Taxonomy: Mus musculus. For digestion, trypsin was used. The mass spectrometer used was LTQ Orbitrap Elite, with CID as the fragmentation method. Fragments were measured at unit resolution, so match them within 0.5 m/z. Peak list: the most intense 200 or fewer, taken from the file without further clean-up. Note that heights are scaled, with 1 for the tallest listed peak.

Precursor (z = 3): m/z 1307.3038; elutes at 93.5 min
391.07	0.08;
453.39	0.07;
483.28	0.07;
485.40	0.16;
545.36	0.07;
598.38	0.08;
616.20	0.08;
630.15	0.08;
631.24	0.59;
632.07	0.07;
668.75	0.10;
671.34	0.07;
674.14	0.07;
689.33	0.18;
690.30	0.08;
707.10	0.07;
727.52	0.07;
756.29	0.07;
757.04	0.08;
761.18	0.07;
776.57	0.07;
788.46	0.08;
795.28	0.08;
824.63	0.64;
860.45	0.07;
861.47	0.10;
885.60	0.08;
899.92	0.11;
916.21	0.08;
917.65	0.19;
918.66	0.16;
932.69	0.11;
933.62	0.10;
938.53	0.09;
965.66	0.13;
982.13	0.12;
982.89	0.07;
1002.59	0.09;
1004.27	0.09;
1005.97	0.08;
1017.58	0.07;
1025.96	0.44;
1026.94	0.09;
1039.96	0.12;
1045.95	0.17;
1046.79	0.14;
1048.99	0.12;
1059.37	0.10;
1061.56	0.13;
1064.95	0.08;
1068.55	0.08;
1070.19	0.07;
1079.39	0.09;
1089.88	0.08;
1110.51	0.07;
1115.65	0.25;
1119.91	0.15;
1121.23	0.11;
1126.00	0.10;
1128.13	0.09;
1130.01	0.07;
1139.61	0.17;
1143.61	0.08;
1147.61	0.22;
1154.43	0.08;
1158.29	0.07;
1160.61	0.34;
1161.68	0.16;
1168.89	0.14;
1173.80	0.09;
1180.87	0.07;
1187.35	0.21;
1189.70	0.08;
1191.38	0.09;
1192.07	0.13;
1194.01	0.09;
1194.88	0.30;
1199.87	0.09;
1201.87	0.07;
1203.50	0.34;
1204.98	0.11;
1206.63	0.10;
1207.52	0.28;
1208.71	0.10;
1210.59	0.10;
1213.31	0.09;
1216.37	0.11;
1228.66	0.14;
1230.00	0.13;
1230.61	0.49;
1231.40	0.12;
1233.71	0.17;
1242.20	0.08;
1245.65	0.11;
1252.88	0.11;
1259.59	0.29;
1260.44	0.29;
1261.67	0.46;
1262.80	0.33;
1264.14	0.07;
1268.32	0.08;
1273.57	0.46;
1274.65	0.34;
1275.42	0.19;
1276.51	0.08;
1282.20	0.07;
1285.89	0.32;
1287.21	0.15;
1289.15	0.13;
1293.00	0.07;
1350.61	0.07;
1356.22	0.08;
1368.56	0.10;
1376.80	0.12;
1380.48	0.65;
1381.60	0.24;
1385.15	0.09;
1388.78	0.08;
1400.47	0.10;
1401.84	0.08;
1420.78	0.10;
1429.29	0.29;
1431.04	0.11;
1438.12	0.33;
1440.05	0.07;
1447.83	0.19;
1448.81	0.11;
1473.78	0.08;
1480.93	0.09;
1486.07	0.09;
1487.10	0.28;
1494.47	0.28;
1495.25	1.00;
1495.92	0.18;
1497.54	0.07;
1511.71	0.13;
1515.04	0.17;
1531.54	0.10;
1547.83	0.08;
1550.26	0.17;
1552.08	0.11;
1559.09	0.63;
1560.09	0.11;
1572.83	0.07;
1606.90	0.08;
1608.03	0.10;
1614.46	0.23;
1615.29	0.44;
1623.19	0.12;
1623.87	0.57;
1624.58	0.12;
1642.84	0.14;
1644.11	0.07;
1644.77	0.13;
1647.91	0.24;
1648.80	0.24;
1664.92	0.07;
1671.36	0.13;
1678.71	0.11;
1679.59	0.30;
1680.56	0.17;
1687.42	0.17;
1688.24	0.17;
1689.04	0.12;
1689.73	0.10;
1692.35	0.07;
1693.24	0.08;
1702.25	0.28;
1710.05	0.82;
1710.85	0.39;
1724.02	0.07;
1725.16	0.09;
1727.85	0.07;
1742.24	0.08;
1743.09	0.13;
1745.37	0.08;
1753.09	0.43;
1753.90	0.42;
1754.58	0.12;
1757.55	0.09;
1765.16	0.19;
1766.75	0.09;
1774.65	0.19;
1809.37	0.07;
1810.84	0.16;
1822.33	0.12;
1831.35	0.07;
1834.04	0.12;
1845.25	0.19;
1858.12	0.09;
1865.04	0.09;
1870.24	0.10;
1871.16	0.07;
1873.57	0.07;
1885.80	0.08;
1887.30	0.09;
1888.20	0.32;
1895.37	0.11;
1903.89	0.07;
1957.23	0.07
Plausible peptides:
  MVALMQEKNDLQLQVQ(deam)SEADSLADAEERC(cam)DQLIK	0.55
  MVALMQEKNDLQLQVQSEADSLADAEERC(cam)DQLIK via the M+1 peak	0.15
Peaks accounted for for the first candidate: y4-H2O 483.28, y5-H2O 598.38, y6 776.57, y14^2+ 824.63, y7 932.69, y17^2+ 982.13, y18^2+ 1025.96, y8 1061.56, y20^2+ 1139.61, b10 1160.61, b10 M+1 1161.68, b21^2+ 1180.87, y21^2+ 1203.50, y32^3+ 1230.61, y10 1261.67, y10 M+1 1262.80, b11 1273.57, b11 M+1 1274.65, y11 1376.80, y24^2+ 1380.48, b12 1401.84, y25^2+ 1438.12, y12 1447.83, y12 M+1 1448.81, y27^2+ 1559.09, b28^2+ 1572.83, y28^2+ 1623.87, b14 1642.84, y14 1647.91, y14 M+1 1648.80, b30^2+ 1710.05, b15-H2O 1724.02, b15-H2O M+1 1725.16, y30^2+ 1753.09, b31^2+ 1774.65, y16 1834.04